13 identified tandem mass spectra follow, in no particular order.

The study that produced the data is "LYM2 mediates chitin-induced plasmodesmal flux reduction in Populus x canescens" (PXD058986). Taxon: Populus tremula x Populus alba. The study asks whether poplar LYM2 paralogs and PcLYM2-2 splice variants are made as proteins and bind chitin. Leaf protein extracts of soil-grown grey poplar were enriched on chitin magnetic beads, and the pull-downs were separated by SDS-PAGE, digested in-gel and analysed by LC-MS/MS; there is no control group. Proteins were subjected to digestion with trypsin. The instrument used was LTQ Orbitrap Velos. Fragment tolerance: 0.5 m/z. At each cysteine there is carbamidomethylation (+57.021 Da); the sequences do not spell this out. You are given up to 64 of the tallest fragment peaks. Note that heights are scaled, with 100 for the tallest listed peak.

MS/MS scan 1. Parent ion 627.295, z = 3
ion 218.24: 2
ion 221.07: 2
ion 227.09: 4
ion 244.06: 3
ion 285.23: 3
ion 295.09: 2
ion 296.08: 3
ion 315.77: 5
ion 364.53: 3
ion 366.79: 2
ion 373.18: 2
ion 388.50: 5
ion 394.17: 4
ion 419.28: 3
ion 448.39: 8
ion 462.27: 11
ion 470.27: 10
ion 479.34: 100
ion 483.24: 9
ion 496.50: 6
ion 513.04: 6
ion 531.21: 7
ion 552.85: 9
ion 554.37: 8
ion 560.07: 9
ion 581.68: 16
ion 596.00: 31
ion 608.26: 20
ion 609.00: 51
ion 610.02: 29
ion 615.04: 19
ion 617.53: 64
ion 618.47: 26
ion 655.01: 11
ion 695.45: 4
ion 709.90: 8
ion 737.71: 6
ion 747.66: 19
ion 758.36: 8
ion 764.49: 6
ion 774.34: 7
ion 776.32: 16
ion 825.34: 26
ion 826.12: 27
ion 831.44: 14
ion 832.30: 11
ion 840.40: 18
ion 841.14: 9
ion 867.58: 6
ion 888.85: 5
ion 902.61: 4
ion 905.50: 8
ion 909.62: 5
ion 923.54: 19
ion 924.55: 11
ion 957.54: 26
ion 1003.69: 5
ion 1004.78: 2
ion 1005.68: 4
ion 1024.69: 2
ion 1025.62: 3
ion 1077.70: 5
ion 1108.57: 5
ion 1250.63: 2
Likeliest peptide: SIDGGAAFGFPETPEDAAK (secure, 99%)
Matched peaks: 218.24 (y2 +AK), 315.77 (y6++), 957.54 (y9 +PET), 479.34 (y9++), 552.85 (y10++ +F), 581.68 (y11++ +G), 655.01 (y12++ +F), 840.40 (y17++), 373.18 (b4), 776.32 (b9), 923.54 (b10 +F), 462.27 (b10++), 1250.63 (b13 +PET), 867.58 (b18++), 470.27 (y9-H2O++), 483.24 (b6-H2O), 554.37 (b7-H2O), 758.36 (b9-H2O), 905.50 (b10-H2O), 924.55 (b10 isotope)

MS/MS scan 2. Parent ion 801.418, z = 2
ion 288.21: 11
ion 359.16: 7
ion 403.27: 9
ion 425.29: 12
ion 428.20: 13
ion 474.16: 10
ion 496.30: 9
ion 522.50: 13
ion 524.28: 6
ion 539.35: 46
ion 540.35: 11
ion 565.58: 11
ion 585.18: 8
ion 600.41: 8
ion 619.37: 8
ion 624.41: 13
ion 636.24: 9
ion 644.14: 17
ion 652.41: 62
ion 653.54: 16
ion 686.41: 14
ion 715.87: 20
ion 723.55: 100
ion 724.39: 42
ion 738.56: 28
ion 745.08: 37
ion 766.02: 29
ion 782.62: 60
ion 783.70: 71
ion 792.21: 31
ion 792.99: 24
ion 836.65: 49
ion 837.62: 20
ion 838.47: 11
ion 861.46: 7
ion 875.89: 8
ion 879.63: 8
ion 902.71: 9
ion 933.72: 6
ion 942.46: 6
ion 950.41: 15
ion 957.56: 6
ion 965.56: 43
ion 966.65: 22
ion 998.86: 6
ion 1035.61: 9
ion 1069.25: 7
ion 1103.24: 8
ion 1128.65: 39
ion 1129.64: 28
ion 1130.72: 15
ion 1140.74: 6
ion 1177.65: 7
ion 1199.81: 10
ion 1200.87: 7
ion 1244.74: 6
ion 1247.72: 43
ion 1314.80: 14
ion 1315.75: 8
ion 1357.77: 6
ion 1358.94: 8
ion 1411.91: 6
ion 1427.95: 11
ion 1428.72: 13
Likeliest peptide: ISDSAYEIALNHIR (secure, 99%)
Matched peaks: 425.29 (y3 +HIR), 539.35 (y4 +N), 652.41 (y5 +L), 723.55 (y6 +A), 836.65 (y7 +I), 965.56 (y8 +E), 1128.65 (y9 +Y), 1199.81 (y10 +A), 600.41 (y10++), 644.14 (y11++ +S), 745.08 (y13++ +SD), 403.27 (b4), 474.16 (b5 +A), 879.63 (b8 +YEI), 950.41 (b9 +A), 1177.65 (b11 +LN), 1314.80 (b12 +H), 1427.95 (b13 +I), 619.37 (b6-H2O), 861.46 (b8-H2O), 1035.61 (a10), 288.21 (y2 or a3), 792.21 (precursor-H2O++), 540.35 (y4 isotope), 653.54 (y5 isotope), 724.39 (y6 isotope), 837.62 (y7 isotope), 966.65 (y8 isotope), 1129.64 (y9 isotope), 1200.87 (y10 isotope), 1315.75 (b12 isotope)

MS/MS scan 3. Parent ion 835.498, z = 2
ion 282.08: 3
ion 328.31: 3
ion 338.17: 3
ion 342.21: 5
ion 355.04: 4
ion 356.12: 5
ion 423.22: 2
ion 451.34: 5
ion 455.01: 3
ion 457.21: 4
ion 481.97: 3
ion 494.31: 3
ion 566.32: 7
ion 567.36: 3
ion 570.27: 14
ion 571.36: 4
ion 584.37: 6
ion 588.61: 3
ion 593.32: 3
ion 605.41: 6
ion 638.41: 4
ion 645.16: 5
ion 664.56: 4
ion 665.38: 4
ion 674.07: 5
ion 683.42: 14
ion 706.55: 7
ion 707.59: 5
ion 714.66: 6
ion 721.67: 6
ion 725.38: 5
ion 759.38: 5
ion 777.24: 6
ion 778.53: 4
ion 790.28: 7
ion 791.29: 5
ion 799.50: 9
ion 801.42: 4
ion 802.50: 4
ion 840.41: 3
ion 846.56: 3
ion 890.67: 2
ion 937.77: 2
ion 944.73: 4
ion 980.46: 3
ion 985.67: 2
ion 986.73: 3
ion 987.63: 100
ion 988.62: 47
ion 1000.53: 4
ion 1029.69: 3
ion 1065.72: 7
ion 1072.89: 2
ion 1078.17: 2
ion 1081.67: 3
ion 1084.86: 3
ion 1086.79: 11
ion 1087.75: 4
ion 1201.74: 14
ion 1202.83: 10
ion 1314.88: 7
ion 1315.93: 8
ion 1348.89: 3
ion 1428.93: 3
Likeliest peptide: EIIIDVPLATGLIFR (secure, 99%)
Matched peaks: 605.41 (y5), 706.55 (y6 +T), 890.67 (y8 +LA), 987.63 (y9 +P), 1086.79 (y10 +V), 1201.74 (y11 +D), 1314.88 (y12 +I), 714.66 (y13++ +I), 356.12 (b3 +EII), 584.37 (b5 +ID), 683.42 (b6 +V), 1065.72 (b10), 1348.89 (b13 +GLI), 338.17 (b3-H2O), 451.34 (b4-H2O), 566.32 (b5-H2O), 665.38 (b6-H2O), 328.31 (a3), 567.36 (b5-H2O isotope), 988.62 (y9 isotope), 1087.75 (y10 isotope), 1202.83 (y11 isotope)

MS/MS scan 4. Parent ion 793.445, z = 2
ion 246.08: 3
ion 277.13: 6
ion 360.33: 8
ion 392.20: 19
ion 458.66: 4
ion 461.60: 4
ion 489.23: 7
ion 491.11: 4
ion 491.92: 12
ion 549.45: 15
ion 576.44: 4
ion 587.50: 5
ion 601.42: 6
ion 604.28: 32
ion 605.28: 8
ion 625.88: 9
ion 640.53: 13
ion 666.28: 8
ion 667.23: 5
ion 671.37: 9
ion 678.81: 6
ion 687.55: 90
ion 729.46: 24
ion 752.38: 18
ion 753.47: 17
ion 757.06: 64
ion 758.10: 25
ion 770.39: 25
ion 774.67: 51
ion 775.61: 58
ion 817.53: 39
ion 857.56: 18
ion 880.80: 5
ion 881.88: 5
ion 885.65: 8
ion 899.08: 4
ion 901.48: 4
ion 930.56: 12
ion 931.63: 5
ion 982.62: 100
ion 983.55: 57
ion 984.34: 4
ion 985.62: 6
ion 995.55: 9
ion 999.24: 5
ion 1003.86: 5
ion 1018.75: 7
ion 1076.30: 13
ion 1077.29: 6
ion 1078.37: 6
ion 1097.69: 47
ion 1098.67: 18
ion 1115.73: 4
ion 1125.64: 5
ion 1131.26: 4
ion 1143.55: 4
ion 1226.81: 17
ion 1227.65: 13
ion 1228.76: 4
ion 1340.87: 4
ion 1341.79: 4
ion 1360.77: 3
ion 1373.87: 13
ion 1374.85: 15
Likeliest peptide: VIFEDPGVQELIVK (secure, 99%)
Matched peaks: 246.08 (y2 +VK), 601.42 (y5 +ELI), 729.46 (y6 +Q), 885.65 (y8 +GV), 982.62 (y9 +P), 491.92 (y9++), 1097.69 (y10 +D), 549.45 (y10++), 1226.81 (y11 +E), 1373.87 (y12 +F), 687.55 (y12++), 360.33 (b3 +VIF), 489.23 (b4 +E), 604.28 (b5 +D), 857.56 (b8 +PGV), 985.62 (b9 +Q), 1340.87 (b12 +ELI), 576.44 (a5), 605.28 (b5 isotope), 983.55 (y9 isotope), 1098.67 (y10 isotope), 1341.79 (b12 isotope)

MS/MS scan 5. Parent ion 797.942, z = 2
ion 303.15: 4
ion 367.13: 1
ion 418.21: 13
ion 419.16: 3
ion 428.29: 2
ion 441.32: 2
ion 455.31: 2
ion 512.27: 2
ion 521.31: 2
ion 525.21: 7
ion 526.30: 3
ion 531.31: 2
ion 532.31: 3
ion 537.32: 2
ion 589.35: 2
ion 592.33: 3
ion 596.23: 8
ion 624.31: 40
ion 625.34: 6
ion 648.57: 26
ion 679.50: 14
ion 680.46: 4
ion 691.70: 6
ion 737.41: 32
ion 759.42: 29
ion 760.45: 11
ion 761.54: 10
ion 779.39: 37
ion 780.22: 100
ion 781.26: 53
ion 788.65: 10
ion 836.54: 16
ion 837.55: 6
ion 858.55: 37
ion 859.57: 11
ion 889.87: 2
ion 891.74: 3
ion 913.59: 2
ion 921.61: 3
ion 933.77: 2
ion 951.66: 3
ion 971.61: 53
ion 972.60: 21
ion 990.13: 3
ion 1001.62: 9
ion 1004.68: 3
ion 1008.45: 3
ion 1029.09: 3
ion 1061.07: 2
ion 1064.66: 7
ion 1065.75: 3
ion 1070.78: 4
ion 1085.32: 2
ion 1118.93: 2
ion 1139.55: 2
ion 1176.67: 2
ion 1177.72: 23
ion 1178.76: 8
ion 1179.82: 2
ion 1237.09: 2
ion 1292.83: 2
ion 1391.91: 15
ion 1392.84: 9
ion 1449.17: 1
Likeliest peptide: [Gln->pyro-Glu]-QTSPQVIVDLLDVGK (probable, 90%)
Matched peaks: 303.15 (y3 +VGK), 418.21 (y4 +D), 531.31 (y5 +L), 759.42 (y7 +DL), 858.55 (y8 +V), 971.61 (y9 +I), 1070.78 (y10 +V), 648.57 (y12++ +PQ), 525.21 (b5), 624.31 (b6 +V), 737.41 (b7 +I), 836.54 (b8 +V), 951.66 (b9 +D), 1064.66 (b10 +L), 1177.72 (b11 +L), 1391.91 (b13 +DV), 596.23 (a6), 419.16 (y4 isotope), 526.30 (b5 isotope), 625.34 (b6 isotope), 760.45 (y7 isotope), 837.55 (b8 isotope), 859.57 (y8 isotope), 972.60 (y9 isotope), 1065.75 (b10 isotope), 1178.76 (b11 isotope), 1392.84 (b13 isotope)

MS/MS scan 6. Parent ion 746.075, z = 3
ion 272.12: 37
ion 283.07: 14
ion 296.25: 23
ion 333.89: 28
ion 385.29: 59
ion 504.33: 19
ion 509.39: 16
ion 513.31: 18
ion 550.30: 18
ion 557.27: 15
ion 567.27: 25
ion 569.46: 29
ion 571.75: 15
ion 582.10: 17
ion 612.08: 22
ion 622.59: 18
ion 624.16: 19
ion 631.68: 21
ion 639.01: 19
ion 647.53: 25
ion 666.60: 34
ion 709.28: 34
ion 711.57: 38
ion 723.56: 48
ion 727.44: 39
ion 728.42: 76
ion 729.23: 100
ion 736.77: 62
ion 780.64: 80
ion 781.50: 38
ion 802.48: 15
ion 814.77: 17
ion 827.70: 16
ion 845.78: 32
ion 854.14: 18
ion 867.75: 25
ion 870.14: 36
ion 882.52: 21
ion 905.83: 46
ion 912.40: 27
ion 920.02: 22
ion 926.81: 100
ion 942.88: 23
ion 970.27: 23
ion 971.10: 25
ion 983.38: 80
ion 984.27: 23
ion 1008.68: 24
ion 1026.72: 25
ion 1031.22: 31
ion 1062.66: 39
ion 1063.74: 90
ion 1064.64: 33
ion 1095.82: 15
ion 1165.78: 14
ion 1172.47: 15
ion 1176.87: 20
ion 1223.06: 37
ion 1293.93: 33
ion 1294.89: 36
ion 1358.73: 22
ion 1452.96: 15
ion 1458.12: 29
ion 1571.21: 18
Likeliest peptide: AGATLVQLYTGFAYGGPALIPR (probable, 90%)
Matched peaks: 272.12 (y2 +PR), 385.29 (y3 +I), 569.46 (y5 +AL), 666.60 (y6 +P), 333.89 (y6++), 723.56 (y7 +G), 780.64 (y8 +G), 912.40 (y17++), 513.31 (b6), 612.08 (b12++), 1293.93 (b13 +A), 647.53 (b13++), 729.23 (b14++ +Y), 870.14 (b18++), 926.81 (b19++ +L), 983.38 (b20++ +I), 781.50 (y8 isotope)

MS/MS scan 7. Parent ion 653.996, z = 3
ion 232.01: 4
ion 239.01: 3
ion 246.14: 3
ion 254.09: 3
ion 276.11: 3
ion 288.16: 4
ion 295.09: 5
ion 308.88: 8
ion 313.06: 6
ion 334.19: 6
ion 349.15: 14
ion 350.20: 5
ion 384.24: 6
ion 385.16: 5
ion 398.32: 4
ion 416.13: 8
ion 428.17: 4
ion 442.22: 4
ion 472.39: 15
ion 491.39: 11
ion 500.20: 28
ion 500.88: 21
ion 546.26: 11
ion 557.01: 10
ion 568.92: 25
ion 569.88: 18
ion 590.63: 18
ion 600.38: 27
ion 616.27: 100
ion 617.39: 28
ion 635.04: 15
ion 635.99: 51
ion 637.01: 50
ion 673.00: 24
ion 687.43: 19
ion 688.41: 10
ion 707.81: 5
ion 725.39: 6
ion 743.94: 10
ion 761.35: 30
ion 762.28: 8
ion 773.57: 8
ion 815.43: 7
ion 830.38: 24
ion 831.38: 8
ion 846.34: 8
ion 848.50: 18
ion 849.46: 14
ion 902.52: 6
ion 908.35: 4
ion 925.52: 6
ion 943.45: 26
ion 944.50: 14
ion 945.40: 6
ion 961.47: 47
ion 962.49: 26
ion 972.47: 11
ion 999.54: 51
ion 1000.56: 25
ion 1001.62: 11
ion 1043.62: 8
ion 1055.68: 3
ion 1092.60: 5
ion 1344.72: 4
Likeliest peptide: STTQQSGASLPSQAPGLSSR (secure, 99%)
Matched peaks: 349.15 (y3 +SSR), 616.27 (y6 +PGL), 308.88 (y6++), 687.43 (y7 +A), 815.43 (y8 +Q), 902.52 (y9 +S), 999.54 (y10 +P), 500.20 (y10++), 557.01 (y11++ +L), 600.38 (y12++ +S), 635.99 (y13++ +A), 707.81 (y15++ +SG), 546.26 (b5), 761.35 (b8 +SGA), 848.50 (b9 +S), 961.47 (b10 +L), 1344.72 (b14), 673.00 (b14++), 491.39 (y10-H2O++), 830.38 (b9-H2O), 943.45 (b10-H2O), 472.39 (b10-H2O++), 617.39 (y6 isotope), 688.41 (y7 isotope), 762.28 (b8 isotope), 944.50 (b10-H2O isotope), 962.49 (b10 isotope), 1000.56 (y10 isotope)

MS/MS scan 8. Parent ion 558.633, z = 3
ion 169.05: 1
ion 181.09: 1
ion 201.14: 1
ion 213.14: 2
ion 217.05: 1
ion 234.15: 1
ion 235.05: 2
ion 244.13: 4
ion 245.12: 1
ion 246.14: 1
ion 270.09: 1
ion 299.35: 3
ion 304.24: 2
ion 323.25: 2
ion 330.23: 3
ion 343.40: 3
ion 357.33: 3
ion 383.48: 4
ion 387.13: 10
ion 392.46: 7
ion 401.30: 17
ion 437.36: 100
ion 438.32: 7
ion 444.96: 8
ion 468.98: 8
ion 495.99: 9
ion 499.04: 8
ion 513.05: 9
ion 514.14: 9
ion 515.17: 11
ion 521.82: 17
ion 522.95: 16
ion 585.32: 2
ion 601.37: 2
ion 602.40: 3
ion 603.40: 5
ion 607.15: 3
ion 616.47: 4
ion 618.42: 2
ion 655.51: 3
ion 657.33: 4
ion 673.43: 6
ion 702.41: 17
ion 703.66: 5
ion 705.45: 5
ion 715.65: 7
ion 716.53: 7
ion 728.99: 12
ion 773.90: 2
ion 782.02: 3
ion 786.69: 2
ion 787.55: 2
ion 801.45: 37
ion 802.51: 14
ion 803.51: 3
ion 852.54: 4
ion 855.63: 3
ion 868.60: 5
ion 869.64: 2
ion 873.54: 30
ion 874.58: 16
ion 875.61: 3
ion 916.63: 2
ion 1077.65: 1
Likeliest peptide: KVSSDQGVPASFQVPK (secure, 99%)
Matched peaks: 244.13 (y2 +PK), 343.40 (y3 +V), 618.42 (y5 +FQ), 705.45 (y6 +S), 873.54 (y8 +PA), 437.36 (y8++), 515.17 (y10++ +GV), 323.25 (b6++), 702.41 (b7 +G), 801.45 (b8 +V), 401.30 (b8++), 602.40 (b12++), 601.37 (y5-NH3), 802.51 (b8 isotope), 874.58 (y8 isotope)

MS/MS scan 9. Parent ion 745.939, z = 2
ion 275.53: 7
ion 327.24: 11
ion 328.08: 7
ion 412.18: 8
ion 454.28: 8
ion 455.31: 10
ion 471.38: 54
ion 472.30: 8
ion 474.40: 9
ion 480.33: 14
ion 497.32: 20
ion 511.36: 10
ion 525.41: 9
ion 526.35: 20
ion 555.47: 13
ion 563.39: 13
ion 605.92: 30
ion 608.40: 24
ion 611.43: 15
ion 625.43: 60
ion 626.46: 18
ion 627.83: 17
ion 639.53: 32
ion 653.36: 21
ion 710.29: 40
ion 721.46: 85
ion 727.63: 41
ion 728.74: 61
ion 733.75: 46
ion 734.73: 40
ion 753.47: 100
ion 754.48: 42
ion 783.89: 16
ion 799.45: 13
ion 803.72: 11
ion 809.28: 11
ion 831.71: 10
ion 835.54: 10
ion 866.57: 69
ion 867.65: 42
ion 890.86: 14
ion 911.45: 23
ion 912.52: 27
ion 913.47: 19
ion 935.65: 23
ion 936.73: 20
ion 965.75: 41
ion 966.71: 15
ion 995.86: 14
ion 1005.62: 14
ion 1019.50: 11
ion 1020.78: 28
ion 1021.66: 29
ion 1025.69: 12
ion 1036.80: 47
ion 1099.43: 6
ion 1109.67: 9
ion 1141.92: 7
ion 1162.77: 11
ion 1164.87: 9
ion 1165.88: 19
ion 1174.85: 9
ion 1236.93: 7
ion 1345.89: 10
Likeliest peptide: NVLQAVIPNAPNLK (secure, 99%)
Matched peaks: 471.38 (y4), 753.47 (y7 +PNA), 866.57 (y8 +I), 965.75 (y9 +V), 1036.80 (y10 +A), 1164.87 (y11 +Q), 639.53 (y12++ +L), 327.24 (b3 +NVL), 455.31 (b4 +Q), 526.35 (b5 +A), 625.43 (b6 +V), 835.54 (b8 +IP), 1020.78 (b10 +NA), 454.28 (y4-NH3), 525.41 (y5-NH3), 608.40 (b6-NH3), 721.46 (b7-NH3), 472.30 (y4 isotope), 626.46 (b6 isotope), 754.48 (y7 isotope), 867.65 (y8 isotope), 966.71 (y9 isotope)

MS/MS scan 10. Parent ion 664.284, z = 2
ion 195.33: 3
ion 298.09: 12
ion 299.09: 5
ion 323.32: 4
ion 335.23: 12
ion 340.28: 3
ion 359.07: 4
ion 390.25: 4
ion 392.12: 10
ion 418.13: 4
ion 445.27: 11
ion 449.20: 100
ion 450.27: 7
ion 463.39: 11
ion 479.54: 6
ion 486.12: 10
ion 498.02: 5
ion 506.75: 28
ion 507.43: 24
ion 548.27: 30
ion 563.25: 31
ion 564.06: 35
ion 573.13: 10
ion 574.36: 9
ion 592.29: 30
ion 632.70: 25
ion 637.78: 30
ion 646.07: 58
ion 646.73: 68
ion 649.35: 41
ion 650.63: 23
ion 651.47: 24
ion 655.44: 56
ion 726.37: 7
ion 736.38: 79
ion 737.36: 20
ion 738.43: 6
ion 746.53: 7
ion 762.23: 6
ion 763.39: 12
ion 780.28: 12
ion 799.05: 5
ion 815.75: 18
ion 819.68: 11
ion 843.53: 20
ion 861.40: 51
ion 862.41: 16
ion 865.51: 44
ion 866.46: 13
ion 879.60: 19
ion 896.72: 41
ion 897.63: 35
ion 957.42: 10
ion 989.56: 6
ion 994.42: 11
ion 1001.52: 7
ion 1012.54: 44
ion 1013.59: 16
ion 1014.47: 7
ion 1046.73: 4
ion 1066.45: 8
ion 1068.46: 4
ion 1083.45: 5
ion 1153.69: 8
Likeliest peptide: DSIM[Oxidation]ESTVNCR (secure, 99%)
Matched peaks: 335.23 (y2 +CR), 449.20 (y3 +N), 548.27 (y4 +V), 649.35 (y5 +T), 736.38 (y6 +S), 865.51 (y7 +E), 1012.54 (y8 +M[Oxidation]), 506.75 (y8++), 563.25 (y9++ +I), 463.39 (b4), 592.29 (b5 +E), 780.28 (b7 +ST), 1153.69 (b10 +VNC), 994.42 (y8-H2O), 298.09 (b3-H2O), 445.27 (b4-H2O), 762.23 (b7-H2O), 861.40 (b8-H2O), 655.44 (precursor-H2O++), 450.27 (y3 isotope), 737.36 (y6 isotope), 862.41 (b8-H2O isotope), 866.46 (y7 isotope), 1013.59 (y8 isotope)

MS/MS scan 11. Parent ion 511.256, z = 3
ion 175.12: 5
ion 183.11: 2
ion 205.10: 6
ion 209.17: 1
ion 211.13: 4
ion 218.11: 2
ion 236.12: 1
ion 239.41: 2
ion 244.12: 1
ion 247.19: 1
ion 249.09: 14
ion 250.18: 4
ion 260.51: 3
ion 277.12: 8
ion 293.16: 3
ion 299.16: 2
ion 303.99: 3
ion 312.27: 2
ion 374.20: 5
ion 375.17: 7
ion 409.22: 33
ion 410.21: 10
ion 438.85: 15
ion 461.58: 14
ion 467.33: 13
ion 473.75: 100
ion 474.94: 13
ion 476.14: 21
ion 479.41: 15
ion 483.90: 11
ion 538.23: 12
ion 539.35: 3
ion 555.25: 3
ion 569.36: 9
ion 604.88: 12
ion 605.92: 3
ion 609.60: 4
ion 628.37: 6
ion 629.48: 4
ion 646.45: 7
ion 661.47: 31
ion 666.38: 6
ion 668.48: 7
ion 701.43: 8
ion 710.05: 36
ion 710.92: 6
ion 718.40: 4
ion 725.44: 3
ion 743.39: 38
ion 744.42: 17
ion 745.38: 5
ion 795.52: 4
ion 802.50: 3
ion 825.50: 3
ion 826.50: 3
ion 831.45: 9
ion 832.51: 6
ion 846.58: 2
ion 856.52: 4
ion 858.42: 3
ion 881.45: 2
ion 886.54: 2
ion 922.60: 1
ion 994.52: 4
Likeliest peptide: IPLASGEYYEPHR (secure, 99%)
Matched peaks: 175.12 (y1 +R), 409.22 (y3 +PH), 538.23 (y4 +E), 701.43 (y5 +Y), 569.36 (y9++), 604.88 (y10++ +A), 661.47 (y11++ +L), 710.05 (y12++ +P), 473.75 (y12+++), 211.13 (b2 +IP), 668.48 (b7), 831.45 (b8 +Y), 994.52 (b9 +Y), 410.21 (y3 isotope), 832.51 (b8 isotope)

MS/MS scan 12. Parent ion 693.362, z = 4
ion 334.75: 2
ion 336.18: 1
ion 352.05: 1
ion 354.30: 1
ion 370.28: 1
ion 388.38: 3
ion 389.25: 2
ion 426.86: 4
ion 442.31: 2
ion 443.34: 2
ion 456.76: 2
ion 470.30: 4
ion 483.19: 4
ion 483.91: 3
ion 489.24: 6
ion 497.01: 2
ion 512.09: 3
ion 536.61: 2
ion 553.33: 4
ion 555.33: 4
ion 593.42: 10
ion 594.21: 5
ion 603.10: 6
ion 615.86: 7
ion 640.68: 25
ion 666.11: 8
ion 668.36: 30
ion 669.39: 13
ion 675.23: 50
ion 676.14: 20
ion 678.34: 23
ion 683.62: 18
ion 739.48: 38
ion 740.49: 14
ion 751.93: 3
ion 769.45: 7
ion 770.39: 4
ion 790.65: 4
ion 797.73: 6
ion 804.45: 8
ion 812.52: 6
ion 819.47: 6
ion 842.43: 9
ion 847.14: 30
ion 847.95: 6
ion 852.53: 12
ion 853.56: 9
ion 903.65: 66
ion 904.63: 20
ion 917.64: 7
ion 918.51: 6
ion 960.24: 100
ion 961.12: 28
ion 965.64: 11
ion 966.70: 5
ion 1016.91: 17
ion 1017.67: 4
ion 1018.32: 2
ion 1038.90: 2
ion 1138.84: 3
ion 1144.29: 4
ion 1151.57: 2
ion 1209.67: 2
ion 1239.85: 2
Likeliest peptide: VSEDTEDLTRHPLQAILLADSFATK (probable, 90%)
Matched peaks: 553.33 (y5), 668.36 (y6 +D), 739.48 (y7 +A), 852.53 (y8 +L), 426.86 (y8++), 965.64 (y9 +L), 666.11 (y18+++), 847.14 (b15++), 903.65 (b16++ +I), 960.24 (b17++ +L), 640.68 (b17+++), 1016.91 (b18++ +L), 678.34 (b18+++), 1144.29 (b21-H2O++), 669.39 (y6 isotope), 740.49 (y7 isotope), 966.70 (y9 isotope)

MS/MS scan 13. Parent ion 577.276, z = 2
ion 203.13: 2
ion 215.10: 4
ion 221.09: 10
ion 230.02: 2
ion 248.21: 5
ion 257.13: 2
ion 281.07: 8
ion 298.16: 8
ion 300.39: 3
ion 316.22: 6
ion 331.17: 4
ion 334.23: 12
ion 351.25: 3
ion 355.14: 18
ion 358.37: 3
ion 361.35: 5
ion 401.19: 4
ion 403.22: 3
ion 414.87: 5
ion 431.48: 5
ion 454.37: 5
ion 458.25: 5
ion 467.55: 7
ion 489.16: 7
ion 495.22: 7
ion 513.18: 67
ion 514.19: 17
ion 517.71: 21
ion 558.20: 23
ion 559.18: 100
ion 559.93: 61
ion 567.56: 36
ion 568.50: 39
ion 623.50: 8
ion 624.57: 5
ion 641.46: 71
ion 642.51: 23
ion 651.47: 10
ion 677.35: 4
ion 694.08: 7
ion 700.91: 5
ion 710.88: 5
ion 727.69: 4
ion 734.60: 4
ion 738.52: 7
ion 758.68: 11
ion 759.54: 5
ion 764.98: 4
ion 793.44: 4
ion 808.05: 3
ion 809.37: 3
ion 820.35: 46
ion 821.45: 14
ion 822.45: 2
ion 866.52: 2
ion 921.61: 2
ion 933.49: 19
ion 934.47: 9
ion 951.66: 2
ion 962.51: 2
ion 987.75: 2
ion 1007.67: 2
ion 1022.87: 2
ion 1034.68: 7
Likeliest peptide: SDYM[Oxidation]PPILTT (secure, 98%)
Matched peaks: 221.09 (y2 +TT), 334.23 (y3 +L), 641.46 (y6 +PPI), 513.18 (b4), 820.35 (b7 +PPI), 933.49 (b8 +L), 316.22 (y3-H2O), 495.22 (b4-H2O), 568.50 (precursor-H2O++), 514.19 (b4 isotope), 642.51 (y6 isotope), 821.45 (b7 isotope), 934.47 (b8 isotope)